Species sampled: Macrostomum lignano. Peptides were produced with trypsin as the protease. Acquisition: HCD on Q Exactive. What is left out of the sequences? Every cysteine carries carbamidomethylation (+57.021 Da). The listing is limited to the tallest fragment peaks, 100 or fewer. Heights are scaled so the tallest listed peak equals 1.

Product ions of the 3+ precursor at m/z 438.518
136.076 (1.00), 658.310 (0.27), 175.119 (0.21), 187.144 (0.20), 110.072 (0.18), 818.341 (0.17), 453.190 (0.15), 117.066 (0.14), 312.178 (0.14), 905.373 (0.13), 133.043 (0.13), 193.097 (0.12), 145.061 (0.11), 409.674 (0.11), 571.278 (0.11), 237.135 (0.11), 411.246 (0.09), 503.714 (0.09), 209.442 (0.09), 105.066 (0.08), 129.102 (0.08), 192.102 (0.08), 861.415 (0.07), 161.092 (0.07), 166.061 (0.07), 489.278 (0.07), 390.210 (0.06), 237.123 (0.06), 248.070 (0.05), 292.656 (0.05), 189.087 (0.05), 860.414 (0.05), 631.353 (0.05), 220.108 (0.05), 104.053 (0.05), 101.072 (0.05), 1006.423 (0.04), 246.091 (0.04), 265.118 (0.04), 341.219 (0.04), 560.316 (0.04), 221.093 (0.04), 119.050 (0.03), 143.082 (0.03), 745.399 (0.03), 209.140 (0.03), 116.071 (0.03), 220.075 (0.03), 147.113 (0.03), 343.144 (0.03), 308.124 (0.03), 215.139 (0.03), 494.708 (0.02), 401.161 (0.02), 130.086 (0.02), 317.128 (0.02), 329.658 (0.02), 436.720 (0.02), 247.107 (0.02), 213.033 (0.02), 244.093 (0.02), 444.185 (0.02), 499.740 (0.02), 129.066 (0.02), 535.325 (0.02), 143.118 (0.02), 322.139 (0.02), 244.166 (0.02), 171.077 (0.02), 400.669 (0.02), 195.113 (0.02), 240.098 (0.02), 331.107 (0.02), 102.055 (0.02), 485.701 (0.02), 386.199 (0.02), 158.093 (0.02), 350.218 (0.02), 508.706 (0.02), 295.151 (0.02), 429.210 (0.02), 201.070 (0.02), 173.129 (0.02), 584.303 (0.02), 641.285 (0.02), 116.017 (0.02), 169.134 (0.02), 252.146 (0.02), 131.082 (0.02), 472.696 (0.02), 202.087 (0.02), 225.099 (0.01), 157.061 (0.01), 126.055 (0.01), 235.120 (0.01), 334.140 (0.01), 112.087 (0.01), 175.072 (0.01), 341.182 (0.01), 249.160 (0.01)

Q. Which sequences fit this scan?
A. SGYTSCSCVHR 99%

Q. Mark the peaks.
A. 175.119 y(1), 312.178 y(2), 411.246 y(3), 571.278 y(4), 658.310 y(5), 329.658 y(5)^2, 818.341 y(6), 409.674 y(6)^2, 905.373 y(7), 453.190 y(7)^2, 1006.423 y(8), 503.714 y(8)^2, 145.061 b(2), 308.124 b(3), 158.093 y(1)-NH3, 295.151 y(2)-NH3, 641.285 y(5)-NH3, 400.669 y(6)-H2O^2, 401.161 y(6)-NH3^2, 444.185 y(7)-H2O^2, 494.708 y(8)-H2O^2, 117.066 a(2), 161.092 internal TS-CO, 171.077 internal TS-H2O, 189.087 internal TS, 193.097 internal GY-CO, 209.140 internal VH-CO, 220.075 internal SC-CO, 221.093 internal GY, 237.123 internal YT-CO, 237.135 internal VH, 247.107 internal YT-H2O, 248.070 internal SC, 265.118 internal YT, 322.139 internal GYT, 110.072 Imm-H, 112.087 Imm-R-NH3, 133.043 Imm-C(cam), 136.076 Imm-Y

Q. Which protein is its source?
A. Fucolectin tachylectin-4 pentraxin-1 domain-containing protein (BOX15_Mlig003756g1, A0A267EAV6), residues 944 to 954; it is shared, with other genes numbering 6.

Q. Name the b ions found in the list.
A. b2 and b3.